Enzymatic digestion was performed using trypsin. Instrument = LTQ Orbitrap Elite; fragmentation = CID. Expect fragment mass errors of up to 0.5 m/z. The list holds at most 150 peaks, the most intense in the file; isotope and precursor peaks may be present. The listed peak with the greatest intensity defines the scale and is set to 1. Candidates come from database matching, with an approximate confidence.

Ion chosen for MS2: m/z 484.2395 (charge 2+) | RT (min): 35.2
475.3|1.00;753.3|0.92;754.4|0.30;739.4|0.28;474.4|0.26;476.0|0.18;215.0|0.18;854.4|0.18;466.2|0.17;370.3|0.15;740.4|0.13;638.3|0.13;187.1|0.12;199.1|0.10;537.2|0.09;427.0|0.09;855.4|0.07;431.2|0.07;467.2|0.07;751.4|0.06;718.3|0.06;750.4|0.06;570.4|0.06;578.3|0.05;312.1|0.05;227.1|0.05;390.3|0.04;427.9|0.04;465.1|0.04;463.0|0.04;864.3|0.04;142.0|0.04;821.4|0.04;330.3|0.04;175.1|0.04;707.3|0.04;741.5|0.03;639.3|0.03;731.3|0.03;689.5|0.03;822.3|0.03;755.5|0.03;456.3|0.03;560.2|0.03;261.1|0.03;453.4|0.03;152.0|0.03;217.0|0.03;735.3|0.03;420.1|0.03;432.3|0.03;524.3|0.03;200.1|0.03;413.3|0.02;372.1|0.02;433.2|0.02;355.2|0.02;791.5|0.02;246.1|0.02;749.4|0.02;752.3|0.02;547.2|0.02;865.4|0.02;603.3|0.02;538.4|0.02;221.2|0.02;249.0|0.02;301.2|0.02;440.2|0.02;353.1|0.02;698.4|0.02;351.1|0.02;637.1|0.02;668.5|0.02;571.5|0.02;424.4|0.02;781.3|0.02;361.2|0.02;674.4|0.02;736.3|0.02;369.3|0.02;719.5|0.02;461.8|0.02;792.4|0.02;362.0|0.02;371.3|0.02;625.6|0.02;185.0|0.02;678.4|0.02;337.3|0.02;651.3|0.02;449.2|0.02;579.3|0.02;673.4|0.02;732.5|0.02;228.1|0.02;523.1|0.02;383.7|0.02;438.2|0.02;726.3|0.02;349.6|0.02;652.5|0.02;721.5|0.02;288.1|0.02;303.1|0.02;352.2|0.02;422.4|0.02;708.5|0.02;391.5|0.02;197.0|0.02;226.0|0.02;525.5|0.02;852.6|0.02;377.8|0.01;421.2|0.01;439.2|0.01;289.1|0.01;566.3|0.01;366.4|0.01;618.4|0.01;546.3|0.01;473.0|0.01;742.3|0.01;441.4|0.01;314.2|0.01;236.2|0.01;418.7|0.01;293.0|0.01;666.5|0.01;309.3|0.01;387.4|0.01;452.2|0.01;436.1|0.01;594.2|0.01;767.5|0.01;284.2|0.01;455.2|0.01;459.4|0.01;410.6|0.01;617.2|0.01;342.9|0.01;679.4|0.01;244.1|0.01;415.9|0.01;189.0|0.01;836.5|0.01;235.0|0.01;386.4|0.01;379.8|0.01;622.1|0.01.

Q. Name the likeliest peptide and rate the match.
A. LTDTFENK (confidence 99%)

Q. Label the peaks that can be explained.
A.
y2: 261.1
y3: 390.3
y4: 537.2
y5: 638.3
y6: 753.3
y7: 854.4
b2: 215.0
b4: 431.2
b5: 578.3
b6: 707.3
b7: 821.4
y6-H2O: 735.3
b3-H2O: 312.1
b5-H2O: 560.2
a2: 187.1
parent-H2O++: 475.3
parent-NH3++: 476.0
b4 iso1: 432.3
y4 iso1: 538.4
b5 iso1: 579.3
y5 iso1: 639.3
y6 iso1: 754.4
y7 iso1: 855.4

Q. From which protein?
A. Thiol-disulfide isomerase/thioredoxin (HNR31_002183, A0A7W0BZA5), residues 102 to 109.

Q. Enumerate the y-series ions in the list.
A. y2, y3, y4, y5, y6 and y7.

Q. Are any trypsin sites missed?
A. No missed sites.